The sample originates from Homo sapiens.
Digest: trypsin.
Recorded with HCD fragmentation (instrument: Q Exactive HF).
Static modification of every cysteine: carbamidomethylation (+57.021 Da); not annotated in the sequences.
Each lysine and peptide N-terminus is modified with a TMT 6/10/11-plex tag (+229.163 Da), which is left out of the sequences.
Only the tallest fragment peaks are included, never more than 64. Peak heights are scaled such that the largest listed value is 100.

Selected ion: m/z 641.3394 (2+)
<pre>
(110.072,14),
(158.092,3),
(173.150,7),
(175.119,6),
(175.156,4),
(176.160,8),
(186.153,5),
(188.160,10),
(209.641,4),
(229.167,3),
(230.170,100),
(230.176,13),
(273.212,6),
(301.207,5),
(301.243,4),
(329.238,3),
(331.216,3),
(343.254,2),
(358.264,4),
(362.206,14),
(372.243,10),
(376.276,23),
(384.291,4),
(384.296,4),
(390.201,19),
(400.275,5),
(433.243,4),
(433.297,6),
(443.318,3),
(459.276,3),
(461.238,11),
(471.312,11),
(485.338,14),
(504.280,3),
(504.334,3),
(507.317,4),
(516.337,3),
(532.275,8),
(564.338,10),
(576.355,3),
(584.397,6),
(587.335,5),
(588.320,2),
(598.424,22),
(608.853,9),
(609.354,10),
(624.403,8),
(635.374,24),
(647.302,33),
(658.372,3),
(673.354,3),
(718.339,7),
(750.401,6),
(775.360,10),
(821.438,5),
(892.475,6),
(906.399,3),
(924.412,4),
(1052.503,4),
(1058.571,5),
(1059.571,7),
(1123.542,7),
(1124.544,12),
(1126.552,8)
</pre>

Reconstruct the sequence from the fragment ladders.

Taking the precursor at m/z 641.3394 with its charge of 2+, we get a neutral mass of 1280.664 Da.

y ladder (C-terminus first), start = water + proton (19.018):
y1 376.276: +357.258 = K(+229.16)
y2 507.317: +131.041 = M
y3 564.338: +57.021 = G
y4 635.374: +71.036 = A
y5 750.401: +115.027 = D
y6 821.438: +71.037 = A
y7 892.475: +71.037 = A
Final y -> MH+: 389.20 = C(+57.02) with the terminal +229.16

With a proton (1.007) as the starting point, the b ladder from the N-terminus reads:
b1 390.201: +389.194 = C(+57.02) with the terminal +229.16
b2 461.238: +71.037 = A
b3 532.275: +71.037 = A
b4 647.302: +115.027 = D
b5 718.339: +71.037 = A
b6 775.360: +57.021 = G
b7 906.399: +131.039 = M
Interval from the last b ion to the full peptide (MH+ less H2O): 357.26 = K(+229.16)

The assignment is CAADAGMK, and calculation gives its mass as 1280.662 Da.

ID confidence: confident
Peak annotations:
230.170	cleaved tag
358.264	y1-18
362.206	a1
376.276	y1
390.201	b1
433.243	a2
461.238	b2
504.280	a3
507.317	y2
532.275	b3
564.338	y3
635.374	y4
647.302	b4
718.339	b5
750.401	y5
775.360	b6
821.438	y6
892.475	y7
906.399	b7